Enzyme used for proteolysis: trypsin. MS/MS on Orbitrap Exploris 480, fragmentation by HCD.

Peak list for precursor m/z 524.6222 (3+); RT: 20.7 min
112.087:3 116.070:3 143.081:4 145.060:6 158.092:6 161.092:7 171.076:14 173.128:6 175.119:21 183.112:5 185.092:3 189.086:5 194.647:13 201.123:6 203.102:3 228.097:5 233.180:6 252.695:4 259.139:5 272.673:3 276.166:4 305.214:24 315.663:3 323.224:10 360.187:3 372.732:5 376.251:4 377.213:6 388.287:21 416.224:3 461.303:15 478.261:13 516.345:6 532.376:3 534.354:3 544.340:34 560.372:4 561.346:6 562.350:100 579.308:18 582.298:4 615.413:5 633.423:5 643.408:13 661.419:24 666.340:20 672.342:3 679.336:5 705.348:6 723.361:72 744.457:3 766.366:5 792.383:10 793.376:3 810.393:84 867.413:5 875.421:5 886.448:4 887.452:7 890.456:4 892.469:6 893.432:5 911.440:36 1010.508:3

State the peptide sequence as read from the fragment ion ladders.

Precursor m/z = 524.6222, charge = 3+, neutral mass = 1570.845 Da.

y series, read from the C-terminus, beginning at water plus a proton (19.018):
y1 175.119: +156.101 = R
y2 276.166: +101.047 = T
y3 377.213: +101.047 = T
y4 478.261: +101.048 = T
y5 579.308: +101.047 = T
y6 666.340: +87.032 = S
y7 723.361: +57.021 = G
y8 810.393: +87.032 = S
y9 911.440: +101.047 = T
y10 1010.508: +99.068 = V
From the final y ion to the full peptide (MH+): 561.34 = a gap (could be E + K(+304.21), in either order)

b series (read from the N-terminus; start 1.007, a proton):
b2 562.350: +561.343 = a gap (could be E + K(+304.21), in either order)
b3 661.419: +99.069 = V

Combined: {561.343}VTSGSTTTTR. These steps give only the mass of each gap.

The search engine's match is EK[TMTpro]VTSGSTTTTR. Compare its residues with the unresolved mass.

561.343 = EK[TMTpro] (calculated 561.345)
Total: 1570.849 Da calculated, 1570.845 Da from the precursor.

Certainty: 99%
Fragment ions:
112.087	imm(R-NH3)
145.060	internal-SG
158.092	y1-NH3
161.092	internal-TS-CO
171.076	internal-TS-H2O
173.128	internal-VT-CO
175.119	y1
183.112	internal-VT-H2O
185.092	internal-TT-H2O
189.086	internal-TS
201.123	internal-VT
203.102	internal-TT
259.139	y2-NH3
272.673	b2-H2O²⁺
276.166	y2
305.214	whole tag
360.187	y3-NH3
372.732	b4-H2O²⁺
377.213	y3
478.261	y4
532.376	internal-K[TMTpro]V
534.354	a2
544.340	b2-H2O
562.350	b2
579.308	y5
633.423	a3
643.408	b3-H2O
661.419	b3
666.340	y6
705.348	y7-H2O
723.361	y7
744.457	b4-H2O
792.383	y8-H2O
810.393	y8
893.432	y9-H2O
911.440	y9
1010.508	y10